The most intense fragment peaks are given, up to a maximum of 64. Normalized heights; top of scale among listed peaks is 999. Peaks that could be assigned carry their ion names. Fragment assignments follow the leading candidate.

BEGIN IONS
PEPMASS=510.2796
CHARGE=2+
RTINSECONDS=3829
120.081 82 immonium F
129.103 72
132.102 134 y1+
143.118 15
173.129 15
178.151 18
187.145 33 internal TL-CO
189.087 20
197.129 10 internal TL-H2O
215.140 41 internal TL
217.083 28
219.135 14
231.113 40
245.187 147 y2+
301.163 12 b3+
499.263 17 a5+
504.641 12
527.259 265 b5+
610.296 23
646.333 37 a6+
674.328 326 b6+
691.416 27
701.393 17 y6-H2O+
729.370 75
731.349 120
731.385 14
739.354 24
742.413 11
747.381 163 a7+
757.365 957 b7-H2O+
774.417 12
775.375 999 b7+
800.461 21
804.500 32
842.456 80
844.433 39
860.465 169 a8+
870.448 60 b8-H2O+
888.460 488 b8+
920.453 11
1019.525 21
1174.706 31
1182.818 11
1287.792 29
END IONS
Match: RSGPEFTLL 99%
Monoisotopic mass: 1018.5447 Da; Precursor mass error: -0.1 ppm; Matched intensity: 83%; Bonds covered: 5 of 8; Measured neutral mass: 1018.545 Da

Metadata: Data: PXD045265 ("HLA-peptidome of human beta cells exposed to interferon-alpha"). Sample from Homo sapiens. Sample conditions: strain: ECN90 beta-cell line; material: pancreatic beta cells; treatment: interferon-alpha; fraction: odd HPLC fractions pool. No protease was used to prepare these peptides. Mass spectrometer used: Q Exactive HF.